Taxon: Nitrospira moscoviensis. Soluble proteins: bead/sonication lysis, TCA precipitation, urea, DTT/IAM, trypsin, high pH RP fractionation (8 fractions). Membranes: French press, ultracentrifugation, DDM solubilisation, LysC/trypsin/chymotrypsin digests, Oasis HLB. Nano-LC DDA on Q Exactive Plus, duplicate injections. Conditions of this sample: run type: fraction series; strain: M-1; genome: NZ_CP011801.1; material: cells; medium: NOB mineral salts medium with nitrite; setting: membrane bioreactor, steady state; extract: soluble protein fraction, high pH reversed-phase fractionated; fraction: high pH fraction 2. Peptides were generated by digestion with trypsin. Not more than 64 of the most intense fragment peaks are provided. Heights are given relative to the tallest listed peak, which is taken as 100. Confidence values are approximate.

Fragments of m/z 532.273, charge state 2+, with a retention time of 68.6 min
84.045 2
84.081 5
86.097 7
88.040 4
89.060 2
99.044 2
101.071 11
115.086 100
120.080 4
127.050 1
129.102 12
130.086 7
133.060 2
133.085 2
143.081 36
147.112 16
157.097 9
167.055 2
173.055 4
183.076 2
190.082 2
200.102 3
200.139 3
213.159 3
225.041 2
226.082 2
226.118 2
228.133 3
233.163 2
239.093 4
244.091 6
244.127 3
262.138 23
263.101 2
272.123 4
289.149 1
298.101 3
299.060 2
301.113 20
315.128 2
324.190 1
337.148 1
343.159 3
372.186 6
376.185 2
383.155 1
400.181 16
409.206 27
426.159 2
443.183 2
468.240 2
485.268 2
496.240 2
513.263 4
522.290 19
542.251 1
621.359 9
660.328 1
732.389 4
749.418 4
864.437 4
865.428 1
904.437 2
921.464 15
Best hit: [+43.0058]-VGDQVLFDK
How sure: 80%
Alternatives: none of these [20%]
Annotation:
115.086,a1
143.081,b1
409.206,y3
262.138,y2
301.113,GDQ internal
522.290,y4
147.112,y1
400.181,GDQV internal
921.464,y8
129.102,y1-H2O
101.071,imm Q
621.359,y5
86.097,imm L/I
130.086,y1-NH3
244.091,DQ internal
84.081,imm K-NH3
732.389,y6-NH3
88.040,imm D
120.080,imm F
749.418,y6
173.055,GD internal
864.437,y7
244.127,y2-H2O
343.159,DQV internal
213.159,VL internal
200.102,b2
200.139,QV-CO internal
228.133,QV internal
315.128,b3
376.185,LFD internal
426.159,b4-NH3
443.183,b4
263.101,FD internal
84.045,imm Q-NH3
904.437,y8-NH3
542.251,b5